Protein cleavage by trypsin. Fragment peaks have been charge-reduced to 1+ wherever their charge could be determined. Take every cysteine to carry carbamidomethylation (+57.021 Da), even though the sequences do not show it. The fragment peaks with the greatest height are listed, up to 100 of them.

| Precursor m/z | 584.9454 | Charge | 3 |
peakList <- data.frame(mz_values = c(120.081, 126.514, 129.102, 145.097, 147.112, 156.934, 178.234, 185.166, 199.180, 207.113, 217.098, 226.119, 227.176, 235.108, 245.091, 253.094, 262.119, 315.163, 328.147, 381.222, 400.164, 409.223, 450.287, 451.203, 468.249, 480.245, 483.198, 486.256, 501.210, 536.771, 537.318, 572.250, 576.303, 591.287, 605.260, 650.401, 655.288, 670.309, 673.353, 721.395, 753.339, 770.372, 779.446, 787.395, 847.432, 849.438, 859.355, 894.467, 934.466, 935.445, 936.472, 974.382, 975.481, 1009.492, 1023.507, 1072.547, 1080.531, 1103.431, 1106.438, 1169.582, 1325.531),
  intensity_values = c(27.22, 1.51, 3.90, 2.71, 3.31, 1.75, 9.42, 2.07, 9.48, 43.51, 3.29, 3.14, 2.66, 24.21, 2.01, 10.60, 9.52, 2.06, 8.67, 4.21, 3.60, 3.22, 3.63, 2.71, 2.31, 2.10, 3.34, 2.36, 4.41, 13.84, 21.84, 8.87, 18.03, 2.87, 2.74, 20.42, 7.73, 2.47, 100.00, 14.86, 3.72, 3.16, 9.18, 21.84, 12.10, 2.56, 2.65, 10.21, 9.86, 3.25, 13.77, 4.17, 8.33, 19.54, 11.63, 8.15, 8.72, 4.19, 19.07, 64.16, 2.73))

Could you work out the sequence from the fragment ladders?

For precursor m/z 584.9454 and charge 3+: neutral mass 1751.814 Da.

The y series is read from the C-terminus and starts from water plus a proton (19.018):
y1 147.112: +128.094 = K
y3 450.287: +303.175 = a gap consistent with F + R
y4 537.318: +87.031 = S
y5 650.401: +113.083 = L/I
y6 779.446: +129.045 = E
y7 894.467: +115.021 = D
y8 1009.492: +115.025 = D
y9 1080.531: +71.039 = A
The whole peptide (MH+) lies 672.29 above the last y ion, matching a gap, not read here

b ions: N-terminus first, starting mass one proton (1.007):
b2 253.094: +252.087 = a gap consistent with D + H
b3 400.164: +147.070 = F
b4 501.210: +101.046 = T
b5 572.250: +71.040 = A
b? 859.355: +287.105 = a gap, not read here
b? 974.382: +115.027 = D
b? 1103.431: +129.049 = E

Across the two ladders, b 572.250 to the complement of y 1080.531: 101.05 = T

Together the steps give <gap 252.087>FTATADDELS<gap 303.175>K, with each open stretch written as its mass. Any L could be I.

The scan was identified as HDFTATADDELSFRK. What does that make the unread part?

252.087 Da is HD, whose residues add up to 252.086.
303.175 Da is FR, whose residues add up to 303.170.
The peptide's calculated mass is 1751.811 Da.

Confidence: confident
Ions assigned: 120.081: immonium F; 129.102: y1-18; 147.112: y1; 253.094: b2; 328.147: b6-18^2; 381.222: y6-18^2; 400.164: b3; 450.287: y3; 483.198: b4-18; 501.210: b4; 537.318: y4; 572.250: b5; 591.287: y10^2; 650.401: y5; 655.288: b6-18; 779.446: y6; 859.355: b8; 894.467: y7; 974.382: b9; 1009.492: y8; 1080.531: y9; 1103.431: b10